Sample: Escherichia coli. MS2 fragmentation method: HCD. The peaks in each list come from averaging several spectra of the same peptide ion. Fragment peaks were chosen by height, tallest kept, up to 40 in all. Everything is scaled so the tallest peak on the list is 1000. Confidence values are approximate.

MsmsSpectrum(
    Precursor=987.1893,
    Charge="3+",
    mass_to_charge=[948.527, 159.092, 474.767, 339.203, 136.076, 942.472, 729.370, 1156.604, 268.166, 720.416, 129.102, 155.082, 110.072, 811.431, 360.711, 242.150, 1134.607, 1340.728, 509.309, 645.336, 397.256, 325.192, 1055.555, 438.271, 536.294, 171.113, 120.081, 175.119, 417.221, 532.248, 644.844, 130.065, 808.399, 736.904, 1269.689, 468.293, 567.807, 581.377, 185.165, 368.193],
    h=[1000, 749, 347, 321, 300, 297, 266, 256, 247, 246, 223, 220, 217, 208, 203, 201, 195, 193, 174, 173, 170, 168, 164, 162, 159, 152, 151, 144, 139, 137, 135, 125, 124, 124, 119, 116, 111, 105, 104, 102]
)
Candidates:
- LRHELALDWPGIAM(ox)ALTLMDDIAHLK, probability 99%
Monoisotopic mass: 2958.5460 Da
Residues whose order the peaks leave open: L1-E4, L7-D8, P10-G11, I12-A13, H24-K26
Peak assignments: 948.53 b8, 159.09 imm. W, 474.77 b8++, 339.20 int. PGIA, 942.47 y8, 1156.60 y10, 268.17 int. PGI, 720.42 b6, 129.10 y1-H2O, 155.08 int. PG, 110.07 imm. H, 811.43 y7, 360.71 b6++, 242.15 int. GIA, 1134.61 b9, 1340.73 y12, 645.34 b11++ isotope, 397.26 y3, 325.19 b5++, 1055.56 y9, 536.29 b4, 171.11 int. GI, 644.84 b11++, 736.90 b13++, 1269.69 y11, 468.29 y4, 567.81 b9++, 581.38 y5